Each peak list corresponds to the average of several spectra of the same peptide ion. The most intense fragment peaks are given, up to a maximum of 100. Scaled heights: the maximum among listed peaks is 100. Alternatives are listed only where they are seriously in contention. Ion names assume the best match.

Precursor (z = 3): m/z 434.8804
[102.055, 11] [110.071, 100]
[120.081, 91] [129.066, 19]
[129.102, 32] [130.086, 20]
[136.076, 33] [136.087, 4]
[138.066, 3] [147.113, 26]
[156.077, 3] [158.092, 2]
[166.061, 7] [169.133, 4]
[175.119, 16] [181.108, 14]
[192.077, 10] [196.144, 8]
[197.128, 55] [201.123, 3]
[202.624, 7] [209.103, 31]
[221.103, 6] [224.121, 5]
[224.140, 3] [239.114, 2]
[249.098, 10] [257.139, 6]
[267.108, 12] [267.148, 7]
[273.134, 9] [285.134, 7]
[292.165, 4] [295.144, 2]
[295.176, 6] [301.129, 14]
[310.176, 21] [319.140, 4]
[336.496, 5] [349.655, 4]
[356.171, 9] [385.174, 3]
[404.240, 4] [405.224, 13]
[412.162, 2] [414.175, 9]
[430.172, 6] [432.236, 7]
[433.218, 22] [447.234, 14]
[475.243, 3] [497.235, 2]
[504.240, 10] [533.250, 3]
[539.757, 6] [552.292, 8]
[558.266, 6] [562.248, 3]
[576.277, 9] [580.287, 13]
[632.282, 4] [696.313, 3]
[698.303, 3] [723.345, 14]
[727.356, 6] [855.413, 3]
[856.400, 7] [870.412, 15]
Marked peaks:
147.113 y1 +K
310.176 y2 +Y
447.234 y3 +H
224.121 y3(2+)
576.277 y4 +E
723.345 y5 +F
870.412 y6 +F
504.240 y7(2+) +H
336.496 y7(3+)
539.757 y8(2+) +A
433.218 b4
580.287 b5 +F
727.356 b6 +F
856.400 b7 +E
497.235 b8(2+) +H
129.102 y1-H2O
130.086 y1-NH3
292.165 y2-H2O
558.266 y4-H2O
197.128 a2
405.224 a4
552.292 a5
181.108 AH-CO internal
209.103 AH internal
239.114 EH-CO internal
249.098 EH-H2O internal
257.139 HF-CO internal
267.108 EH internal
267.148 FF-CO internal
273.134 HY-CO internal
285.134 HF internal
295.144 FF internal
301.129 HY internal
356.171 AHF internal
412.162 EHY-H2O internal
414.175 FEH internal
430.172 EHY internal
102.055 imm. E
110.071 imm. H
120.081 imm. F
136.076 imm. Y
Putative IDs:
1. Q(pyro)IAHFFEHYK: 0.99
Modifications: cyclisation to pyroglutamate on Q1; Elemental formula: C64H83N15O15; Theoretical neutral mass: 1301.6193 Da; Explained intensity: 83%; Organism: Escherichia coli; Stretches of unproven order: Q1-I2

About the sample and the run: The origin of the sample is Escherichia coli. Fragmentation was carried out by HCD.